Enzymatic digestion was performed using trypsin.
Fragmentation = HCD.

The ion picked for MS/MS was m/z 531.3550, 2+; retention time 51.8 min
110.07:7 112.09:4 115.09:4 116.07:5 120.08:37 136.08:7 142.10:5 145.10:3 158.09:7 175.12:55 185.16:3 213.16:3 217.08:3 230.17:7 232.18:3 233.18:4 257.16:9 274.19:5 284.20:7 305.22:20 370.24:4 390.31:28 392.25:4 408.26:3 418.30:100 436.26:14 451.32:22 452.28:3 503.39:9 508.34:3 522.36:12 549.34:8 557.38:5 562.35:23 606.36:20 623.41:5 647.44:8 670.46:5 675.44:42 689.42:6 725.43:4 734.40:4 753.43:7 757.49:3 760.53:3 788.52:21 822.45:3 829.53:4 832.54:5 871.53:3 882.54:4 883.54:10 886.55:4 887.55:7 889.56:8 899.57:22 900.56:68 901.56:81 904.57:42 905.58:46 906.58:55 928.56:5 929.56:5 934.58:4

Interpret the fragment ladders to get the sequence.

The neutral mass is 1060.695 Da for the 2+ precursor at m/z 531.3550.

For the y series, read from the C-terminus and start from water plus a proton (19.018):
y1 175.12: +156.10 = R
y2 274.19: +99.07 = V
y(n) 557.38: +283.19 = an unassigned stretch
y(n) 670.46: +113.08 = L/I
Between the last y ion and the whole peptide (MH+): 391.24 = S with the terminal +304.21

b series, read from the N-terminus, starting from a proton (1.007):
b1 392.25: +391.24 = S with the terminal +304.21
b3 562.35: +170.10 = a gap consistent with A + V, or G + L/I
b4 675.44: +113.09 = L/I
b5 788.52: +113.08 = L/I
Whole peptide (MH+, less water) minus the last b ion: 255.17 = a gap consistent with R + V

The complement of y 557.38 lies 57.02 from b 562.35: G

matched_peptide = [+304.2071]-SLGLLVR; calculated_mass = 1060.693 Da. Telling L from I takes more than these masses.

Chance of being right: 85%
Close rivals: [+304.2071]-SLGILVR, 10%
What each peak is (top candidate): 175.12 (y1+), 274.19 (y2+), 557.38 (y5+), 670.46 (y6+), 392.25 (b1+), 562.35 (b3+), 675.44 (b4+), 788.52 (b5+), 158.09 (y1-NH3+), 257.16 (y2-NH3+), 370.24 (y3-NH3+), 647.44 (a4+), 760.53 (a5+), 284.20 (internal-LGL), 112.09 (R-NH3 immonium), 305.22 (tag ion)